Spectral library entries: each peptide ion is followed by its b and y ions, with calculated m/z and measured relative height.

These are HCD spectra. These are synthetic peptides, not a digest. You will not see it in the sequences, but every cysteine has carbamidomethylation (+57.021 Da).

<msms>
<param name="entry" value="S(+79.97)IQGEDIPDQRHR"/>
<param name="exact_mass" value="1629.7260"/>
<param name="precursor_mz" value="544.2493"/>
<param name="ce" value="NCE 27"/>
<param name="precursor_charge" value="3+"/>
<mz>175.119 298.672 312.178 404.712 409.148 461.254 518.768 583.289 596.338 611.800 675.829 732.371</mz>
<intensity>5 22 3 13 1 21 9 7 2 100 54 3</intensity>
<label>"y_1" "y_4^2" "y_2" "y_6^2" "b_3" "y_7^2" "y_8^2" "y_9^2" "y_4" "y_10^2" "y_11^2" "y_12^2"</label>
</msms>

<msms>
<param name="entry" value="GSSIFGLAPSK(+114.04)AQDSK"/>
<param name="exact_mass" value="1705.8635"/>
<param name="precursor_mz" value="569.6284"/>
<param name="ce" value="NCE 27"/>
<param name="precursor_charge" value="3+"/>
<mz>145.061 147.113 232.093 234.145 345.177 349.172 395.706 439.222 477.230 487.749 492.245 523.267 548.267 549.267 579.809 580.309 608.320 681.854 733.388 738.396 781.912 790.405 877.437 974.490 1045.527 1158.611 1215.633</mz>
<intensity>9 3 4 19 6 5 1 2 5 100 2 45 13 3 6 3 32 88 1 9 10 5 8 87 19 2 4</intensity>
<label>"b_2" "y_1" "b_3" "y_2" "b_4" "y_3" "y_6^2" "y_7^2" "y_4" "y_8^2" "b_5" "y_9^2" "y_5" "b_6" "y_10^2" "b_11^2" "y_11^2" "y_12^2" "b_8" "y_13^2" "y_14^2" "y_6" "y_7" "y_8" "y_9" "y_10" "y_11"</label>
</msms>

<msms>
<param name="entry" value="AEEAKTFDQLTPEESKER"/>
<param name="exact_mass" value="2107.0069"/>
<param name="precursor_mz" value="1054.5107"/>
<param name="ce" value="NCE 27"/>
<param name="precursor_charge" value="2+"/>
<mz>175.119 201.087 304.162 330.130 401.167 432.257 519.289 529.262 630.309 648.331 777.374 790.384 854.431 874.427 889.950 892.405 954.471 975.474 1018.992 1020.463 1088.558 1133.547 1216.617 1234.595 1331.644 1460.690 1478.712 1579.760 1589.733 1707.855</mz>
<intensity>11 18 4 21 26 4 17 13 25 13 18 5 29 100 37 56 36 51 5 9 23 19 68 30 30 5 24 34 4 5</intensity>
<label>"y_1" "b_2" "y_2" "b_3" "b_4" "y_3" "y_4" "b_5" "b_6" "y_5" "y_6" "y_13^2" "y_14^2" "y_7" "y_15^2" "b_8" "y_16^2" "y_8" "y_17^2" "b_9" "y_9" "b_10" "y_10" "b_11" "y_11" "b_13" "y_12" "y_13" "b_14" "y_14"</label>
</msms>